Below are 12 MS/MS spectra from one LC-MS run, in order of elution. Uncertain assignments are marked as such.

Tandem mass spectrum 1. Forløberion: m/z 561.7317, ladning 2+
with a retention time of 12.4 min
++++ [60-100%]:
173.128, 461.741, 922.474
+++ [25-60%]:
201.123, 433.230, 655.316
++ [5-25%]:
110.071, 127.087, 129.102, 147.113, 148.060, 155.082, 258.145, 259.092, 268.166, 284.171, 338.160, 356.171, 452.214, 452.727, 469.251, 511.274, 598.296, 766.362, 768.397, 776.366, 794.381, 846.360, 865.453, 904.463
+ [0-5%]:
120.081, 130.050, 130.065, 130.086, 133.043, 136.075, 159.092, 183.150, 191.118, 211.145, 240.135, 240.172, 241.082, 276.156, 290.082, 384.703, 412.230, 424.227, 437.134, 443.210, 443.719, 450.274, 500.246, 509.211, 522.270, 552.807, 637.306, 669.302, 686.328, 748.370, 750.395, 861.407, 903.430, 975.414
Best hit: KENQWC(+57.02)EE (moderate)
Annotated peaks:
ion	m/z
y(1)-H2O	130.050
Imm-C(cam)	133.043
y(1)	148.060
Imm-W	159.092
b(2)-H2O	240.135
b(2)	258.145
y(2)-H2O	259.092
y(3)	437.134
b(4)	500.246
b(5)-NH3	669.302
b(5)	686.328
b(6)	846.360

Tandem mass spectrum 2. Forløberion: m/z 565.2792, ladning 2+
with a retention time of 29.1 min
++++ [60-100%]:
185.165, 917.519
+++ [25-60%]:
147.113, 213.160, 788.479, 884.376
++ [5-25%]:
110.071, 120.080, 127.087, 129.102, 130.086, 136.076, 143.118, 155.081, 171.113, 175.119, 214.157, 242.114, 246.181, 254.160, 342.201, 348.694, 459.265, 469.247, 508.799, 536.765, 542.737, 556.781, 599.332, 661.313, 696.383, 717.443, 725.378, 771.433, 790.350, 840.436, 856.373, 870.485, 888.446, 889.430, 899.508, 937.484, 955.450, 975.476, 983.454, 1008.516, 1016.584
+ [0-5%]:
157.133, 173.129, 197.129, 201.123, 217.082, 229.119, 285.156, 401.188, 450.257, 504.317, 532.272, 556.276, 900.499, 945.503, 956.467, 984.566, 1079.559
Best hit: PGSNLGGGDDLK (weak)
Annotated peaks:
ion	m/z
a(2)	127.087
y(1)-H2O	129.102
y(1)-NH3	130.086
y(1)	147.113
b(2)	155.081
b(3)	242.114
b(5)	469.247
p-H2O^2+	556.276
y(7)	661.313
y(9)	888.446
a(11)	955.450
y(10)	975.476
b(11)	983.454

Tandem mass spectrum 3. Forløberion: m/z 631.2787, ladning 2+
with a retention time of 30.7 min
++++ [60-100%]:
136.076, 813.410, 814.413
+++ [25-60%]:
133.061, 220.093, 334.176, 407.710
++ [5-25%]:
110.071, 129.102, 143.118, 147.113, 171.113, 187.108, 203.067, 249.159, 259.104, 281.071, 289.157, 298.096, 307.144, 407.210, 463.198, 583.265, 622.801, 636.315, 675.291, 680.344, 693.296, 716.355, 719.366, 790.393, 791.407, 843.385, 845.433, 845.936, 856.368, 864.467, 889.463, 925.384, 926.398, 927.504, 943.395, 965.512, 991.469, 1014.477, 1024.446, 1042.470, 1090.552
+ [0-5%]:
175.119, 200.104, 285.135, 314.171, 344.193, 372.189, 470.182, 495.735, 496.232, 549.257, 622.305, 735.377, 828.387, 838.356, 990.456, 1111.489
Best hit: HFGYTSYSVSN (very strong)
Modified residues: none
Intensity explained: 29%
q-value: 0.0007
Species: Mus musculus
Peptide ends: one end was not made by the enzyme
Annotated peaks:
ion	m/z
Imm-H	110.071
y(1)	133.061
Imm-Y	136.076
y(2)-NH3	203.067
y(2)	220.093
b(2)	285.135
b(8)-H2O^2+	463.198
b(6)-H2O	675.291
b(6)	693.296
b(7)-H2O	838.356
b(7)	856.368
b(8)-H2O	925.384
b(8)	943.395
b(9)-H2O	1024.446
b(9)	1042.470
b(10)-H2O	1111.489

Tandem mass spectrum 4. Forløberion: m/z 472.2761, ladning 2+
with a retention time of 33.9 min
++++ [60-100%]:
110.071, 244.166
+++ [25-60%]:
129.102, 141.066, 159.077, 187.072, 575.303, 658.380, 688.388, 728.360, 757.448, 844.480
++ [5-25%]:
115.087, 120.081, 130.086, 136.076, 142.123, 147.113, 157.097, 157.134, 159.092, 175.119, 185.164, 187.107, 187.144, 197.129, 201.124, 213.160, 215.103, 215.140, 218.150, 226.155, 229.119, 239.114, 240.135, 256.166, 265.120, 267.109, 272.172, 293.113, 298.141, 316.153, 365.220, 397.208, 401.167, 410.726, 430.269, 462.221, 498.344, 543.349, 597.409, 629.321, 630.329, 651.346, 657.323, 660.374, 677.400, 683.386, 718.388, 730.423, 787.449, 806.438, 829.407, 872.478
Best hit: VGVILDEAK (very strong)
Modified residues: none
Intensity explained: 21%
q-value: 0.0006
Species: Mus musculus
Peptide ends: one end was not made by the enzyme
Annotated peaks:
ion	m/z
a(2)	129.102
y(1)-NH3	130.086
y(1)	147.113
b(2)	157.097
y(2)-NH3	201.124
y(2)	218.150
b(3)	256.166
y(4)	462.221
y(5)	575.303
y(6)	688.388
y(7)	787.449
y(8)	844.480

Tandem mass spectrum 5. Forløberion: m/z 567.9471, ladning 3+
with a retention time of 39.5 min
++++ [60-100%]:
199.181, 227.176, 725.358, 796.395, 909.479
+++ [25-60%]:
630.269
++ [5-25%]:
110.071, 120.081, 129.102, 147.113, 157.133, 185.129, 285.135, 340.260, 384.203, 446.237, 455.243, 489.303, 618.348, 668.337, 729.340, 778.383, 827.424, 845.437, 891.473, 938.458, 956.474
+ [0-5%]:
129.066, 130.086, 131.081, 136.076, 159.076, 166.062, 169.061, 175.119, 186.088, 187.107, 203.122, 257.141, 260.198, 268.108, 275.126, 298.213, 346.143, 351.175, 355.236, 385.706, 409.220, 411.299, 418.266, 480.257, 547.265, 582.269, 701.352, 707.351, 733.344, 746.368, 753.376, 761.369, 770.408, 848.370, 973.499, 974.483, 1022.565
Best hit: FHVMDVQGST(-18.01)EASAIK (weak) or FHVMDVQGS(-18.01)TEASAIK (very weak)
Species: Mus musculus
Annotated peaks, taking the likeliest candidate:
ion	m/z
Imm-H	110.071
Imm-F	120.081
y(1)-H2O	129.102
y(1)-NH3	130.086
y(1)	147.113
a(2)	257.141
y(2)	260.198
b(2)	285.135
internal-VMD	346.143
b(3)	384.203
y(8)-H2O^2+	385.706
y(4)	418.266
y(5)	489.303
y(6)	618.348
b(5)	630.269
b(6)	729.340
y(8)-H2O	770.408
y(9)-H2O	827.424
y(9)	845.437
y(10)-NH3	956.474
y(10)	973.499

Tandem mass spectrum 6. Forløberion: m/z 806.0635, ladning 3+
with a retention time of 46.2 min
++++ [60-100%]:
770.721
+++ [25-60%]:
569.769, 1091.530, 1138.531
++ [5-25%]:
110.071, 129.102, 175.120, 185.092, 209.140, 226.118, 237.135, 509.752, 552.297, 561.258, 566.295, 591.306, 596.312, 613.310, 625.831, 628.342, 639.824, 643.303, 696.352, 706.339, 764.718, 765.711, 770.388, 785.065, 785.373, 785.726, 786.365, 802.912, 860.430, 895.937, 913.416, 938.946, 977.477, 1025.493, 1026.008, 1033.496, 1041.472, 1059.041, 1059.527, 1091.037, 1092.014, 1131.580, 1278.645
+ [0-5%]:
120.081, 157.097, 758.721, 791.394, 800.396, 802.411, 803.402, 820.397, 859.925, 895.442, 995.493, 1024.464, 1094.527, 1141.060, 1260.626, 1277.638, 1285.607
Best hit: SPVEKPHN(+0.98)GALFPQQGDFQYR (moderate)
Annotated peaks:
ion	m/z
Imm-H	110.071
Imm-F	120.081
a(2)	157.097
y(1)	175.120
b(2)	185.092
b(10)^2+	509.752
y(9)-NH3^2+	561.258
b(11)^2+	566.295
y(9)^2+	569.769
y(4)	613.310
b(12)^2+	639.824
y(10)^2+	643.303
y(7)	913.416
y(8)	1041.472
b(11)	1131.580
y(9)	1138.531
b(12)	1278.645
y(10)	1285.607

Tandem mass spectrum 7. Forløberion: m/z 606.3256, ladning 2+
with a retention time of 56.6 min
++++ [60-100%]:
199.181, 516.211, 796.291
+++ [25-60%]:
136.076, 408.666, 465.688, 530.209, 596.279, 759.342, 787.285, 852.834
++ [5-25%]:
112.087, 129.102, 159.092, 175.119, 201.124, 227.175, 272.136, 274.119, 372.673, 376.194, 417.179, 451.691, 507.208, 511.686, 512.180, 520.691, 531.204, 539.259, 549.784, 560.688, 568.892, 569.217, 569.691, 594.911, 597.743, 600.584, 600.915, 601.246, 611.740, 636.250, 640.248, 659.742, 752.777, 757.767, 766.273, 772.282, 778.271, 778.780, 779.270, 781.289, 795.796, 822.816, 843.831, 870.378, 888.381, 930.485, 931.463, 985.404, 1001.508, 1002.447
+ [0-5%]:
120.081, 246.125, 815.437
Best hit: IPAN(+0.98)WTNPLGK (weak)
Annotated peaks:
ion	m/z
y(1)-H2O	129.102
Imm-W	159.092
y(10)^2+	549.784
y(7)	815.437
y(8)	930.485
y(9)	1001.508

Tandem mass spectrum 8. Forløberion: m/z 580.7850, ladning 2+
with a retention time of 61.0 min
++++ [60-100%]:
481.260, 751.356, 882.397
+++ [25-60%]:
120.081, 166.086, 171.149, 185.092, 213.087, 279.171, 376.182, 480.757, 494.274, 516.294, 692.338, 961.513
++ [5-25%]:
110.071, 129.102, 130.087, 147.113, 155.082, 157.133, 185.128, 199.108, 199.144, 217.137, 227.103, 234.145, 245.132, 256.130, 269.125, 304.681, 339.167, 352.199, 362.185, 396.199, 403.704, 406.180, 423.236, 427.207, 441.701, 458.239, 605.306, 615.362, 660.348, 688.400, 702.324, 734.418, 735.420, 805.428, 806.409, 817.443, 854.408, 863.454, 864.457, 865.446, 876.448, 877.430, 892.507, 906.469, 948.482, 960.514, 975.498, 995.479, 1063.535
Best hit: PDMEAAQALSK (strong)
Modified residues: none
Intensity explained: 12%
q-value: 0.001
Species: Mus musculus
Peptide ends: one end was not made by the enzyme
Annotated peaks:
ion	m/z
y(1)-H2O	129.102
y(1)-NH3	130.087
y(1)	147.113
a(2)	185.092
b(2)	213.087
y(2)	234.145
y(7)	688.400
y(8)	817.443
y(9)	948.482

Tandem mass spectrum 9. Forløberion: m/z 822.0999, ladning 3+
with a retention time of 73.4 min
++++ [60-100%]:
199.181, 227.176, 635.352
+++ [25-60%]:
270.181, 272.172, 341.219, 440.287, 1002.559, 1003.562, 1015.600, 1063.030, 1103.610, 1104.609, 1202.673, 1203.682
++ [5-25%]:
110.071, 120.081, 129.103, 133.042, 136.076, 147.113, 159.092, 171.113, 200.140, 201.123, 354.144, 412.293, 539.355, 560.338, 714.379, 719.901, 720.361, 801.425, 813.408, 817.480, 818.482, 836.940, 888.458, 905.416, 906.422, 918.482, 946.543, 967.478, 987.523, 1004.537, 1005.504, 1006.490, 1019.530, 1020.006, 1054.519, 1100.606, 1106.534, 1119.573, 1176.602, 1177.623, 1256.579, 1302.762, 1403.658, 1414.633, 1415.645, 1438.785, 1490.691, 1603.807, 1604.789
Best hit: LIISSDYAYGATGHPGIIPPHATL (strong)
Modified residues: none
Intensity explained: 34%
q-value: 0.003
Species: Mus musculus
Peptide ends: one end was not made by the enzyme
Annotated peaks:
ion	m/z
Imm-H	110.071
Imm-Y	136.076
a(2)	199.181
b(2)	227.176
y(6)	635.352
y(15)^2+	719.901
y(16)^2+	801.425
y(17)^2+	836.940
y(18)^2+	918.482
y(10)	1015.600
y(20)^2+	1019.530
y(21)^2+	1063.030
y(22)^2+	1119.573
y(15)	1438.785
b(16)	1603.807

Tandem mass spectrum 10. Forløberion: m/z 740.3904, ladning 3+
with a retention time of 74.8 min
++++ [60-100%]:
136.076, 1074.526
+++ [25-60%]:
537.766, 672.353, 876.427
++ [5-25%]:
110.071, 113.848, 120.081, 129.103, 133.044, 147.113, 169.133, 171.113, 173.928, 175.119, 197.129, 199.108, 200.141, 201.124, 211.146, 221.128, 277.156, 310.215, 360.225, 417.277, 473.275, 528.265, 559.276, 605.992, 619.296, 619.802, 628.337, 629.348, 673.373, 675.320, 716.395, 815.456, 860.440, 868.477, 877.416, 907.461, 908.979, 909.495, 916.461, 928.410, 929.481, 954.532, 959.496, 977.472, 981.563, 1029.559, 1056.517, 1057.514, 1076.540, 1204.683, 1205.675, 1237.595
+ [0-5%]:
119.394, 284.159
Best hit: LSTEQIPVLYPTC(+57.02)NIENVK isolated at M+1 (very strong)
Modified residues: carbamidomethylation on C13
Intensity explained: 67%
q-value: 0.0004
Species: Mus musculus
Annotated peaks:
ion	m/z
y(1)-H2O	129.103
Imm-C(cam)	133.044
Imm-Y	136.076
y(1)	147.113
internal-PV-CO	169.133
internal-PT-CO	171.113
internal-PV	197.129
internal-PT	199.108
b(2)	201.124
internal-IP	211.146
internal-LY	277.156
b(3)-H2O	284.159
internal-IPV	310.215
y(3)	360.225
internal-PVLY	473.275
y(9)^2+	537.766
b(5)	559.276
y(10)^2+	619.296
y(10)^2+ M+1	619.802
b(6)	672.353
y(6)	716.395
b(8)	868.477
y(7)	876.427
y(8)	977.472
b(9)	981.563
y(9)-H2O	1056.517
y(9)-H2O M+1	1057.514
y(9)	1074.526
y(10)	1237.595

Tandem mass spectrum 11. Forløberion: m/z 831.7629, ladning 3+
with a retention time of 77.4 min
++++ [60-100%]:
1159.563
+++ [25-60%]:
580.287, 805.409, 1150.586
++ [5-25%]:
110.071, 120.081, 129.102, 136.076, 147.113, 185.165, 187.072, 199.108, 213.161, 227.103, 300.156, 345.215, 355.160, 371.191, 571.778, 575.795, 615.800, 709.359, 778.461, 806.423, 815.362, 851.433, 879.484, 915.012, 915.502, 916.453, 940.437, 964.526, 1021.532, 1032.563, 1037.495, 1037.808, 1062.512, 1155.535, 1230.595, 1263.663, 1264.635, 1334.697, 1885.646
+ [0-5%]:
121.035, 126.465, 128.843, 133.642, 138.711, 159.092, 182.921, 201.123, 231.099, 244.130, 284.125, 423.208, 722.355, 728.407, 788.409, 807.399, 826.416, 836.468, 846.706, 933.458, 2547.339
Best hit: KYMN(+0.98)SLLIGELAPEQPSFEPTK (strong)
Modified residues: deamidation on N4
Intensity explained: 72%
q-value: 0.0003
Species: Mus musculus
Annotated peaks:
ion	m/z
Imm-F	120.081
y(1)-H2O	129.102
Imm-Y	136.076
y(1)	147.113
internal-GE	187.072
internal-PT	199.108
internal-SL	201.123
internal-PE	227.103
internal-IGE	300.156
y(3)	345.215
internal-PEQ	355.160
internal-GELA	371.191
b(3)	423.208
y(10)-NH3^2+	571.778
b(10)^2+	575.795
y(10)^2+	580.287
y(11)^2+	615.800
y(7)	805.409
b(7)	851.433
y(8)-NH3	916.453
y(8)	933.458
b(8)	964.526
b(9)	1021.532
y(9)	1062.512
b(10)	1150.586
y(10)	1159.563
y(11)	1230.595
b(11)	1263.663
b(12)	1334.697

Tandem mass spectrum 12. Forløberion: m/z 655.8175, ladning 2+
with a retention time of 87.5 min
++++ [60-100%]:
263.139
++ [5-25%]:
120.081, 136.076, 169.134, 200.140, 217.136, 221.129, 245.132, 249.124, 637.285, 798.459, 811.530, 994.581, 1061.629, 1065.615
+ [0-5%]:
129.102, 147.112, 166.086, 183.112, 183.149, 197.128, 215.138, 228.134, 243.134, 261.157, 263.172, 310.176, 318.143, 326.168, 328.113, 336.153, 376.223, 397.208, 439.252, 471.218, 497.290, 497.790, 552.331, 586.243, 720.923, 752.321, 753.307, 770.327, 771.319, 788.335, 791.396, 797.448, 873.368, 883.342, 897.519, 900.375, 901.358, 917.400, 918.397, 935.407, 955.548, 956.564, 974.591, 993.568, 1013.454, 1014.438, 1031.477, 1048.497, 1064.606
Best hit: NLNEDTTFLPF (very strong)
Modified residues: none
Intensity explained: 54%
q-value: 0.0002
Species: Mus musculus
Peptide ends: one end was not made by the enzyme
Annotated peaks:
ion	m/z
Imm-F	120.081
y(1)	166.086
a(2)	200.140
internal-TF-CO	221.129
b(2)	228.134
internal-TF	249.124
internal-FL	261.157
y(2)	263.139
y(3)	376.223
b(4)	471.218
b(5)	586.243
b(7)-H2O	770.327
b(7)-NH3	771.319
b(7)	788.335
b(8)-H2O	917.400
b(8)-NH3	918.397
b(8)	935.407
b(9)-NH3	1031.477
b(9)	1048.497

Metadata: The biological material was derived from Mus musculus. Nuclear/cytoplasmic protein kit extraction, sonication, acetone precipitation, trypsin digestion, DTT/IAA; nanoLC (EASY-nLC 1200, 25 cm C18, 90 min gradient) on Orbitrap Exploris 480 with FAIMS (-45/-65 V), DDA top-25 HCD. Digest: trypsin. Recorded with HCD fragmentation (instrument: Orbitrap Exploris 480).